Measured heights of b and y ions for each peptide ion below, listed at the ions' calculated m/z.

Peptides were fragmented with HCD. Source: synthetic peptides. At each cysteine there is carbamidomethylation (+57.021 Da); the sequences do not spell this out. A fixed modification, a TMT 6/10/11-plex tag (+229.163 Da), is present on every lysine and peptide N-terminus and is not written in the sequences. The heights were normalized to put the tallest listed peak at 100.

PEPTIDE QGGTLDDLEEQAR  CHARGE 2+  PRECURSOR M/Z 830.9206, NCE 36
175.119;61 y1+,
246.156;6 y2+,
358.229;55 b1+,
374.215;33 y3+,
415.250;12 b2+,
472.272;12 b3+,
503.257;33 y4+,
573.319;21 b4+,
632.300;6 y5+,
686.403;12 b5+,
745.384;100 y6+,
801.430;55 b6+,
860.411;64 y7+,
916.457;94 b7+,
1029.541;24 b8+,
1088.522;9 y9+,
1158.584;27 b9+,
1189.570;9 y10+,
1246.591;12 y11+,
1287.627;21 b10+,
1303.612;45 y12+,
1415.685;9 b11+,
1486.722;15 b12+

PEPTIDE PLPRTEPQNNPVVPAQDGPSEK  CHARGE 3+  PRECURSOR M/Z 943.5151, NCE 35
345.205;2 y4++,
376.276;19 y1+,
440.307;6 b2+,
462.279;5 b6++,
495.259;2 y7++,
505.318;7 y2+,
574.835;3 b8++,
579.304;19 y9++,
592.350;3 y3+,
628.838;5 y10++,
631.856;13 b9++,
688.878;96 b10++,
726.898;1 y12++,
737.404;59 b11++,
746.425;72 y5+,
786.938;99 b12++,
836.473;47 b13++,
861.452;20 y6+,
920.518;2 b15++,
923.551;9 b6+,
989.510;9 y7+,
1042.060;4 b17++,
1060.547;11 y8+,
1148.662;3 b8+,
1157.600;100 y9+,
1195.119;2 y20++,
1256.668;14 y10+,
1262.705;6 b9+,
1355.737;1 y11+,
1376.748;16 b10+,
1452.790;4 y12+,
1572.870;4 b12+,
1671.938;8 b13+

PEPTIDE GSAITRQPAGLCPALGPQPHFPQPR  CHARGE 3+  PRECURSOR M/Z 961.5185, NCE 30
175.119;26 y1+,
272.172;17 y2+,
408.250;19 b6++,
439.735;23 y7++,
472.280;26 b7++,
497.283;37 y4+,
552.291;20 y9++,
556.325;10 b9++,
558.345;11 b4+,
580.802;40 y10++,
637.344;17 y11++,
641.377;15 b11++,
644.352;13 y5+,
721.393;100 b12++,
769.919;21 b13++,
801.404;13 y14++,
805.438;72 b14++,
861.980;63 b15++,
878.463;59 y7+,
890.490;65 b16++,
1003.046;40 b18++,
1103.574;37 y9+,
1120.102;21 b20++,
1160.596;92 y10+,
1193.636;29 b21++,
1273.680;27 y11+,
1441.770;67 y13+

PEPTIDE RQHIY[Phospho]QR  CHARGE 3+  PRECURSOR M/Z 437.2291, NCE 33
175.119;61 y1+,
193.639;11 b1++,
257.669;38 b2++,
303.178;13 y2+,
326.198;100 b3++,
330.149;13 y4++,
382.740;65 b4++,
386.271;12 b1+,
398.679;19 y5++,
504.255;36 b5++,
546.207;85 y3+,
568.284;65 b6++,
651.389;13 b3+,
659.291;81 y4+,
796.350;21 y5+

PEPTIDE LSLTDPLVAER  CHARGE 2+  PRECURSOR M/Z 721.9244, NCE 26
175.119;10 y1+,
343.254;10 b1+,
375.199;1 y3+,
430.286;4 b2+,
543.370;3 b3+,
644.418;2 b4+,
684.404;100 y6+,
759.445;95 b5+,
799.431;1 y7+,
900.479;4 y8+,
969.582;4 b7+,
1013.563;2 y9+,
1068.650;4 b8+,
1100.595;11 y10+,
1139.687;2 b9+,
1268.730;7 b10+